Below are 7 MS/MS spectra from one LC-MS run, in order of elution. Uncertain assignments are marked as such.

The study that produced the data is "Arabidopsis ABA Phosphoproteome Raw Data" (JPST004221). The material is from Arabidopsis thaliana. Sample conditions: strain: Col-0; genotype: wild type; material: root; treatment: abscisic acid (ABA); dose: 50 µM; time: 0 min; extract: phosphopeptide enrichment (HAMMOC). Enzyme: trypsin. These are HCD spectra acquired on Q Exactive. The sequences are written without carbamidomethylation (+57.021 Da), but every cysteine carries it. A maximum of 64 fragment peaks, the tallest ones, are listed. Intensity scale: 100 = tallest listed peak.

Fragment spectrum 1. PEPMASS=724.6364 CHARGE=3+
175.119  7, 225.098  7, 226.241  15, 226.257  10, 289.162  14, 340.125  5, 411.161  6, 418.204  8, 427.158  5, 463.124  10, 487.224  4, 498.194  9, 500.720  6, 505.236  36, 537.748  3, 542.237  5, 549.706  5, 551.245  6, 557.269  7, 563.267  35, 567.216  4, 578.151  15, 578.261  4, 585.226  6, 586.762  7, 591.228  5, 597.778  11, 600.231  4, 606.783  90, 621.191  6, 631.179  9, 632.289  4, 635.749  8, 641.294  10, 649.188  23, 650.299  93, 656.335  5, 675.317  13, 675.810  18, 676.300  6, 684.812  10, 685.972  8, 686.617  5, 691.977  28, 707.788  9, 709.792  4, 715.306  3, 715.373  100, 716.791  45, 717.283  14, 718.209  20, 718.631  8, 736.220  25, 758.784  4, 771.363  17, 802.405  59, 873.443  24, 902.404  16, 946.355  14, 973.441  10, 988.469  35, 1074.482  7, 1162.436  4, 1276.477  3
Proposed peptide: S[Phospho]KREESDGETAMDVSEGHK
ID confidence: 0.60
Competing matches: SKREES[Phospho]DGETAMDVSEGHK, 0.30
These differ only in where the modification sits.
Ion assignments for the first candidate: 557.269 y5; 656.335 y6; 771.363 y7; 902.404 y8; 973.441 y9; 487.224 y9++; 1074.482 y10; 537.748 y10++; 549.706 b9++; 600.231 b10++; 635.749 b11++; 758.784 b13++; 500.720 b9-H3PO4++; 551.245 b10-H3PO4++; 591.228 b10-H2O++; 586.762 b11-H3PO4++; 709.792 b13-H3PO4++; 691.977 precursor-H3PO4+++; 718.631 precursor-H2O+++

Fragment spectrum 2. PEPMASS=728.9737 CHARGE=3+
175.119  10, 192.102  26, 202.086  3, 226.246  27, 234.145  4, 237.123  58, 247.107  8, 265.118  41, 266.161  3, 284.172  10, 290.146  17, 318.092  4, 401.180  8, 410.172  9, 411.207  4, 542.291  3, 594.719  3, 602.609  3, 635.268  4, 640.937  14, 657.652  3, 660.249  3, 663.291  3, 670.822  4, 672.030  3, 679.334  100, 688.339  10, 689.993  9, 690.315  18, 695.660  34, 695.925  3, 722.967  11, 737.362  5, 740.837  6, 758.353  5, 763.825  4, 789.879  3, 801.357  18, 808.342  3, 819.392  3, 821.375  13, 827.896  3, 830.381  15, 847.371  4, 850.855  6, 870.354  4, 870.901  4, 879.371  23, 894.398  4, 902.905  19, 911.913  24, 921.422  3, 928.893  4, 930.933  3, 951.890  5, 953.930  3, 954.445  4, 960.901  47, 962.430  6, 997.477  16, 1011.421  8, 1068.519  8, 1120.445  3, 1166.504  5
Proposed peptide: YTYGSSS[Phospho]GPHAPVPSAM[Oxidation]DHK
ID confidence: 0.90
Competing matches: YTYGSS[Phospho]SGPHAPVPSAM[Oxidation]DHK, 0.10
These differ only in where the modification sits.
Ion assignments for the first candidate: 284.172 y2; 801.357 y7; 401.180 y7++; 997.477 y9; 1068.519 y10; 763.825 y14++; 850.855 y16++; 879.371 y17++; 960.901 y18++; 640.937 y18+++; 1011.421 y19++; 265.118 b2; 594.719 b11++; 266.161 y2-H2O; 737.362 y7-CH4SO; 758.353 y15-H3PO4++; 830.381 y17-H3PO4++; 847.371 y17-CH4SO++; 870.354 y17-H2O++; 911.913 y18-H3PO4++; 951.890 y18-H2O++; 962.430 y19-H3PO4++; 247.107 b2-H2O; 410.172 b3-H2O; 237.123 a2; 722.967 precursor-H2O+++

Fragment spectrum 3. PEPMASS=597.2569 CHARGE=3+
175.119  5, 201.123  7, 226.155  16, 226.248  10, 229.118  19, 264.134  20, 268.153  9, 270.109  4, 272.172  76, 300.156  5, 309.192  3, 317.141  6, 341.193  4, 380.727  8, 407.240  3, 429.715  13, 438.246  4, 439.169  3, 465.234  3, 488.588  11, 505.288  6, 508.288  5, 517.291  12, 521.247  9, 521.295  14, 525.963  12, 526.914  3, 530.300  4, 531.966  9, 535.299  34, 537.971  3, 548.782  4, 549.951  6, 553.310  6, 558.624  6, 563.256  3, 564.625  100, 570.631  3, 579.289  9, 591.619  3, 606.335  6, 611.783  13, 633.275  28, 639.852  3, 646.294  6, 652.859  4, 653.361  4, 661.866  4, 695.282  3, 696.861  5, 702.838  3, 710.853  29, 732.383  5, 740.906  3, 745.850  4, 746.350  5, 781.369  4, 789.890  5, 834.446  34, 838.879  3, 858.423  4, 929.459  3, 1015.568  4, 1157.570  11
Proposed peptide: [Acetyl]-ASSLS[Phospho]PPEEASYHHR
ID confidence: 0.90
Competing matches: none close
Ion assignments: 175.119 y1; 563.256 y9++; 611.783 y10++; 695.282 y11++; 646.294 y11-H3PO4++; 702.838 y12-H3PO4++; 746.350 y13-H3PO4++; 270.109 b3-H2O

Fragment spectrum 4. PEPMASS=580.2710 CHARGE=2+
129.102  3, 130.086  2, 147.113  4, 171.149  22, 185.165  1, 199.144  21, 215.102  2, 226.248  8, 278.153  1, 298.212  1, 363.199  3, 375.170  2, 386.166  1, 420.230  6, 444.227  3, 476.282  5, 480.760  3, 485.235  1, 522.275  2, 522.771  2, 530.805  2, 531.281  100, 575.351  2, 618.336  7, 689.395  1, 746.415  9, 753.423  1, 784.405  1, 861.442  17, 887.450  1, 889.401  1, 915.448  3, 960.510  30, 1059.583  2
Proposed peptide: RFNLSPS[Phospho]MK
ID confidence: 0.85
Competing matches: none close
Ion assignments: 147.113 y1; 278.153 y2; 618.336 b5; 129.102 y1-H2O; 130.086 y1-NH3; 444.227 y4-H3PO4; 784.405 b7-H3PO4; 915.448 b8-H3PO4; 531.281 precursor-H3PO4++
Probable co-eluting peptide: VVVDGNVITSR (2+), giving 199.144 b2; 298.212 b3; 363.199 y3; 476.282 y4; 575.351 y5; 689.395 y6; 746.415 y7; 861.442 y8; 960.510 y9; 1059.583 y10

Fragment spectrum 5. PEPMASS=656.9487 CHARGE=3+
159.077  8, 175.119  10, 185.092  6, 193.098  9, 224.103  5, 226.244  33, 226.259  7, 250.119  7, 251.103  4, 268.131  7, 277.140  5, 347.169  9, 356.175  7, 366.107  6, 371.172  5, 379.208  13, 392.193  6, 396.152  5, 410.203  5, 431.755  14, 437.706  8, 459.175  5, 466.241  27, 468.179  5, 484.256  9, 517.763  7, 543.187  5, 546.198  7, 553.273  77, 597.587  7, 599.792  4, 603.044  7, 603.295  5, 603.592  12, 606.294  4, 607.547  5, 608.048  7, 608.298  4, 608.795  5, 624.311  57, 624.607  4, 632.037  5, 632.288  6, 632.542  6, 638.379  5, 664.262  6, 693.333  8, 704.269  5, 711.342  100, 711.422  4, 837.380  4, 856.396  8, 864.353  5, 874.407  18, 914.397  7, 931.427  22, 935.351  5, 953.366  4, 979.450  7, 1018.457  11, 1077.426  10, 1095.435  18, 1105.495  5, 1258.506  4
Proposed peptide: AAPST[Phospho]PTGTSSGYSASSGFR
ID confidence: 0.55
Competing matches: AAPS[Phospho]TPTGTSSGYSASSGFR, 0.35; AAPSTPT[Phospho]GTSSGYSASSGFR, 0.05
These differ only in where the modification sits.
Ion assignments for the first candidate: 175.119 y1; 379.208 y3; 466.241 y4; 553.273 y5; 277.140 y5++; 624.311 y6; 711.342 y7; 356.175 y7++; 874.407 y8; 437.706 y8++; 931.427 y9; 1018.457 y10; 1105.495 y11; 632.288 y13++; 864.353 b9; 1095.435 b12; 1258.506 b13; 606.294 y6-H2O; 693.333 y7-H2O; 347.169 y7-H2O++; 856.396 y8-H2O; 914.397 y9-NH3; 410.203 b5-H3PO4; 608.298 b7-H3PO4; 1077.426 b12-H2O; 159.077 internal TG; 185.092 internal PS; 251.103 internal YS; 366.107 internal PST[Phospho]

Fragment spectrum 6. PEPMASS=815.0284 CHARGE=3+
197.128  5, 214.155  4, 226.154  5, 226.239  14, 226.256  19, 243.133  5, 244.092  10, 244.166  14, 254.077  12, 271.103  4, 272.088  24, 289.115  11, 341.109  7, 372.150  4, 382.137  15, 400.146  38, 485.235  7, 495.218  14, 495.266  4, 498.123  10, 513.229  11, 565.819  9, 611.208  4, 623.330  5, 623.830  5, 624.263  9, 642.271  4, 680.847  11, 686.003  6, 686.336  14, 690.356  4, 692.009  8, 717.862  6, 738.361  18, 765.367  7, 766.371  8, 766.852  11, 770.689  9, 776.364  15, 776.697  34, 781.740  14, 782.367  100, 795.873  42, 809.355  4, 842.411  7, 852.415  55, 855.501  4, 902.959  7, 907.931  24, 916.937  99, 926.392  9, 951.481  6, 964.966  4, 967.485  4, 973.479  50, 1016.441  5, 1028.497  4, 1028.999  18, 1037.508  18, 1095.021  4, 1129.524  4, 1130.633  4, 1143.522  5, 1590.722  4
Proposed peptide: S[Phospho]SDQIELDDDDFQETRPKPK
ID confidence: 0.50
Competing matches: SS[Phospho]DQIELDDDDFQETRPKPK, 0.45
These differ only in where the modification sits.
Ion assignments for the first candidate: 244.166 y2; 855.501 y7; 1130.633 y9; 565.819 y9++; 623.330 y10++; 680.847 y11++; 738.361 y12++; 795.873 y13++; 852.415 y14++; 916.937 y15++; 973.479 y16++; 1037.508 y17++; 692.009 y17+++; 1095.021 y18++; 498.123 b4; 611.208 b5; 226.154 y2-H2O; 907.931 y15-H2O++; 964.966 y16-NH3++; 1028.497 y17-H2O++; 1028.999 y17-NH3++; 1129.524 y19-H2O++; 272.088 b3-H3PO4; 400.146 b4-H3PO4; 513.229 b5-H3PO4; 642.271 b6-H3PO4; 782.367 precursor-H3PO4+++; 809.355 precursor-NH3+++; 243.133 internal IE; 244.092 internal DQ; 623.830 y10++ M+1

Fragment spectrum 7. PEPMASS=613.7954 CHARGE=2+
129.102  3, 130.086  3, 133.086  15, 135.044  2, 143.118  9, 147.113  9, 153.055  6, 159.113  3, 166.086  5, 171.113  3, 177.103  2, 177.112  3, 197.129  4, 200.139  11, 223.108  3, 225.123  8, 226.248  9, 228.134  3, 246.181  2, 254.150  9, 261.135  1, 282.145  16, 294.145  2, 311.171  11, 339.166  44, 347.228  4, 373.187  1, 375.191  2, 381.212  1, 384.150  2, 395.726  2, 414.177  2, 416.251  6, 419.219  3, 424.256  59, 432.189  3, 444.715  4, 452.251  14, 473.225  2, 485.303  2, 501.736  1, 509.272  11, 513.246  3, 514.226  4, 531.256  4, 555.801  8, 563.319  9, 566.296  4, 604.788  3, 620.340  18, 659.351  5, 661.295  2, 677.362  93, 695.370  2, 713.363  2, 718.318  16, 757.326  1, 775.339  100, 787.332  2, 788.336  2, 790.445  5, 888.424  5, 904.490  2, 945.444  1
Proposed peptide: [Gln->pyro-Glu]-QLGGIGGFS[Phospho]TVK
ID confidence: 0.95
Competing matches: none close
Ion assignments: 147.113 y1; 246.181 y2; 347.228 y3; 514.226 y4; 661.295 y5; 718.318 y6; 775.339 y7; 888.424 y8; 444.715 y8++; 945.444 y9; 473.225 y9++; 501.736 y10++; 225.123 b2; 282.145 b3; 339.166 b4; 452.251 b5; 509.272 b6; 566.296 b7; 713.363 b8; 129.102 y1-H2O; 130.086 y1-NH3; 416.251 y4-H3PO4; 563.319 y5-H3PO4; 620.340 y6-H3PO4; 677.362 y7-H3PO4; 757.326 y7-H2O; 790.445 y8-H3PO4; 395.726 y8-H3PO4++; 904.490 y10-H3PO4; 197.129 a2; 254.150 a3; 311.171 a4; 424.256 a5; 604.788 precursor-H2O++; 143.118 internal LG-CO; 171.113 internal LG; 228.134 internal LGG